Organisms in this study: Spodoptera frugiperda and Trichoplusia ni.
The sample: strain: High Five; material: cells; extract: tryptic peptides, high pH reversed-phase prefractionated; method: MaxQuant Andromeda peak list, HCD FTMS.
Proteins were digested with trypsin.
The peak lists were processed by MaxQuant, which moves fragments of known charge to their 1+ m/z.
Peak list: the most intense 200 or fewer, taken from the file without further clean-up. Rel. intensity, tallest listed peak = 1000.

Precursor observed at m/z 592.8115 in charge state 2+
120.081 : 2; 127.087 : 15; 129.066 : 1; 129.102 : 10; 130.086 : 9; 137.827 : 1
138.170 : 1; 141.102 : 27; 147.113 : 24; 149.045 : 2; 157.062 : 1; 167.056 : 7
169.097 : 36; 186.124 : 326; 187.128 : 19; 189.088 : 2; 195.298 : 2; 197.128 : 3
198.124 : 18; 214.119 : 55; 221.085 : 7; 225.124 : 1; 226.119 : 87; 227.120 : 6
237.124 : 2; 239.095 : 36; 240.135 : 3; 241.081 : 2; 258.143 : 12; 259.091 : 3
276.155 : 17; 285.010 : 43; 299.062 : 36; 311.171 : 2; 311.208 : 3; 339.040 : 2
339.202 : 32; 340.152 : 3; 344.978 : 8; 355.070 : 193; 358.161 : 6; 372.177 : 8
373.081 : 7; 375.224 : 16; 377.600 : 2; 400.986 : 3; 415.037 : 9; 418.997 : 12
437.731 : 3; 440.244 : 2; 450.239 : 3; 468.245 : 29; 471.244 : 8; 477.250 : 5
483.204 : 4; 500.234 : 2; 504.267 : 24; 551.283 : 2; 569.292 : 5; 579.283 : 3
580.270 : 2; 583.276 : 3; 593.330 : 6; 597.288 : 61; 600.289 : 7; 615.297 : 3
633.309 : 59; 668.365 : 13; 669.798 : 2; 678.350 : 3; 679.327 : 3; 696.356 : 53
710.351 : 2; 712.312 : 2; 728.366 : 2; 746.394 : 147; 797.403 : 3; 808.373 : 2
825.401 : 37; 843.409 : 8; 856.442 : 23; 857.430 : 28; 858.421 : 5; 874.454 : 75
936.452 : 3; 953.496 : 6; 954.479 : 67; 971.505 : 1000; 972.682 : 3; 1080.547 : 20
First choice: NVPQIEEVEK (confident, 99%)
Molecular formula: C51H85N13O19; Calculated monoisotopic mass: 1183.6085 Da; Precursor error: -0.0 ppm; Intensity explained: 79%; From protein: Eukaryotic translation initiation factor 4 gamma 3 isoform X1 (LOC113495640, A0A7E5VPR5); Protein's organism: Trichoplusia ni; Observed mass: 1183.608 Da; Residues the ladder does not order: N1-V2
Matched peaks:
- 147.113: y1
- 276.155: y2
- 375.224: y3
- 504.267: y4
- 633.309: y5
- 746.394: y6
- 874.454: y7
- 437.731: y7 2+
- 971.505: y8
- 214.119: b2
- 311.171: b3
- 129.102: y1-H2O
- 130.086: y1-NH3
- 258.143: y2-H2O
- 615.297: y5-H2O
- 856.442: y7-H2O
- 857.430: y7-NH3
- 953.496: y8-H2O
- 954.479: y8-NH3
- 477.250: y8-H2O 2+
- 186.124: a2
- 197.128: internal VP
- 198.124: internal PQ-CO
- 226.119: internal PQ
- 241.081: internal EE-H2O
- 259.091: internal EE
- 339.202: internal PQI
- 340.152: internal EEV-H2O
- 358.161: internal EEV
- 372.177: internal IEE
- 468.245: internal PQIE
- 471.244: internal IEEV
- 500.234: internal QIEE
- 597.288: internal PQIEE
- 696.356: internal PQIEEV
- 187.128: a2 13C
- 227.120: internal PQ 13C